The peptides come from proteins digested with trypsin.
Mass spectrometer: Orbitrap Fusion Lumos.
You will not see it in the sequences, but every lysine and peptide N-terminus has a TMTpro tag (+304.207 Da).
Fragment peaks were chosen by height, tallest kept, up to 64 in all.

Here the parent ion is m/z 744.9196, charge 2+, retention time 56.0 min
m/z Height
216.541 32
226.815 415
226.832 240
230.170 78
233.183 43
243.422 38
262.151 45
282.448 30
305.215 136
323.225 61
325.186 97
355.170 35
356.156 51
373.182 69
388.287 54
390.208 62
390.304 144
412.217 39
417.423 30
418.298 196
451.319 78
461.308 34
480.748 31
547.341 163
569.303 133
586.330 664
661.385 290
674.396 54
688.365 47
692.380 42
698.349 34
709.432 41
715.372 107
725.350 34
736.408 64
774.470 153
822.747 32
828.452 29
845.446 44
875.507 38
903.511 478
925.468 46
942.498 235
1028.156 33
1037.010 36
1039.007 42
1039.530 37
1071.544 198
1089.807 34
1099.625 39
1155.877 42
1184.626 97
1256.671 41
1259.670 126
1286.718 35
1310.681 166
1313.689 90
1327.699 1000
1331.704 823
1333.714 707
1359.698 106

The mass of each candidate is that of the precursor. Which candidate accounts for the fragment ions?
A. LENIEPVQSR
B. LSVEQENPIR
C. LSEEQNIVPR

Selected: A, LENIEPVQSR. Matching the b and y ions to the spectrum gives 13 for A, 2 for B and 2 for C.

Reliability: 99%
Explained peaks:
- 262.151: y2
- 305.215: whole tag
- 325.186: int. PVQ
- 373.182: y3-NH3
- 390.208: y3
- 390.304: a1
- 412.217: int. PVQS
- 418.298: b1
- 547.341: b2
- 569.303: y5-NH3
- 586.330: y5
- 661.385: b3
- 698.349: y6-NH3
- 715.372: y6
- 736.408: p-NH3++
- 774.470: b4
- 828.452: y7
- 903.511: b5
- 925.468: y8-NH3
- 942.498: y8
- 1071.544: y9
- 1099.625: b7